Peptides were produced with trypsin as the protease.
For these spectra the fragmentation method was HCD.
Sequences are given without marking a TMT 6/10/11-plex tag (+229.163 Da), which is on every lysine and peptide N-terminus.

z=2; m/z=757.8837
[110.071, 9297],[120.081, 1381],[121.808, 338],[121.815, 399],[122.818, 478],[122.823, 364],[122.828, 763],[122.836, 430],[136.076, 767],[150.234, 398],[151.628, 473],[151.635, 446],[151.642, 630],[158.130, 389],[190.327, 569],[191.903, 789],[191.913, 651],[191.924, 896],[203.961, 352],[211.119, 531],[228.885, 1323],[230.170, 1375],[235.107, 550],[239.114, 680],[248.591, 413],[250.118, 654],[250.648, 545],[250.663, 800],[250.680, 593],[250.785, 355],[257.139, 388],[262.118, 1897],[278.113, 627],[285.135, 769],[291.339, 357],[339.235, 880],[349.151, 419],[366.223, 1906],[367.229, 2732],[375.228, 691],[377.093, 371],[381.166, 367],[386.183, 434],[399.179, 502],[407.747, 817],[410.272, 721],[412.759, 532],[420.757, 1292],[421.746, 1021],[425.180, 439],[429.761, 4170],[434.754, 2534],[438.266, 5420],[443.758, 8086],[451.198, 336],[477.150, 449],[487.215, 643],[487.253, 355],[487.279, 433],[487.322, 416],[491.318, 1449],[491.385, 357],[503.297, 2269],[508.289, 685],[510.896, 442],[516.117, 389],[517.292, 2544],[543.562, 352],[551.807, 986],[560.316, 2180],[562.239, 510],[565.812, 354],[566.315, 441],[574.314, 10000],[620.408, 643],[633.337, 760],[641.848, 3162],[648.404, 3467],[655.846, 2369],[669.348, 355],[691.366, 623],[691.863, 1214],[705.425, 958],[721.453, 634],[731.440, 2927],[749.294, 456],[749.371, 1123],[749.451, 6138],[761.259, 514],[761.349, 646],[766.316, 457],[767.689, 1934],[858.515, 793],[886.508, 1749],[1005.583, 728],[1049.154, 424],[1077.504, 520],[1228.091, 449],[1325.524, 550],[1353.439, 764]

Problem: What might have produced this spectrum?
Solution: HAPLTHFNYAD
Posterior probability: 0.99
Not ruled out: none found

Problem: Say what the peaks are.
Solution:
| m/z | ion |
|---|---|
| 574.314 | b8++ |
| 110.071 | immonium H |
| 443.758 | b6++ |
| 749.451 | b5+ |
| 438.266 | b2+ |
| 648.404 | b4+ |
| 731.440 | b5-H2O+ |
| 367.229 | b1+ |
| 517.292 | b7++ |
| 434.754 | b6-H2O++ |
| 655.846 | b9++ |
| 366.223 | b5-H2O++ |
| 262.118 | int FN |
| 886.508 | b6+ |
| 120.081 | immonium F |
| 230.170 | intact tag |
| 749.371 | parent-NH3++ |
| 339.235 | a1+ |
| 858.515 | a6+ |
| 285.135 | int HF |
| 136.076 | immonium Y |
| 410.272 | a2+ |
| 375.228 | b5++ |
| 508.289 | b7-H2O++ |
| 239.114 | int TH |
| 250.118 | int NY-CO |
| 620.408 | a4+ |
| 721.453 | a5+ |
| 278.113 | int NY |
| 691.366 | b10++ |
| 235.107 | int YA |
| 211.119 | int TH-CO |
| 1077.504 | y9+ |
| 562.239 | int HFNY |
| 399.179 | int HFN |
| 766.316 | y6+ |
| 749.294 | y6-NH3+ |
| 425.180 | y7-H2O++ |
| 386.183 | int THF |
| 349.151 | int NYA |
| 257.139 | int HF-CO |

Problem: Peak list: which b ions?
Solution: b1, b2, b4, b5, b6, b7, b8, b9 and b10.